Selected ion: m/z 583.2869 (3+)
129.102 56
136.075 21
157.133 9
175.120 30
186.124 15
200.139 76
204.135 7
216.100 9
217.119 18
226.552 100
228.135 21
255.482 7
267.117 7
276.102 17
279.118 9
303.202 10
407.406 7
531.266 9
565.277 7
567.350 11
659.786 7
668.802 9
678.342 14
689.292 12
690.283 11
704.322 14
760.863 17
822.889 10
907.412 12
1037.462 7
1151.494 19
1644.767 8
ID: NIIAGKDENDSTTVDR - probable
PTMs: none
Chemical formula: C70H118N22O30
Mass error: +0.3 ppm
Matched intensity: 36%
Bond coverage: 7 of 15
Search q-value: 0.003
Protein: Glutamyl-tRNA(Gln) amidotransferase subunit A (gatA, H9UEJ7)
Residues: 214-229
Measured neutral mass: 1746.839 Da
Specificity: one end was not made by the enzyme
Stretches of unproven order: N1-I2, G5-K6, D7-E8, N9-D10, S11-D15
Fragment matches:
- y(1), 175.120
- a(2), 200.139
- b(2), 228.135
- y(12)²⁺, 668.802
- y(6), 678.342
- y(13)²⁺, 704.322
- y(14)²⁺, 760.863
- y(8), 907.412
- y(10), 1151.494

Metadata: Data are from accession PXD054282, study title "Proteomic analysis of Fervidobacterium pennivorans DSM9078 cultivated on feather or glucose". The analysed material came from Fervidobacterium pennivorans DSM 9078. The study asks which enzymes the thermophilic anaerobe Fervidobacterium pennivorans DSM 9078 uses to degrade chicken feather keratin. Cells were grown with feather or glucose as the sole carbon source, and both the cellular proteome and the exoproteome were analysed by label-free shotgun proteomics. Conditions of this sample: strain: DSM 9078; genome: CP003260. The sample was digested using trypsin. Measurements were performed with Orbitrap Exploris 480 as the instrument.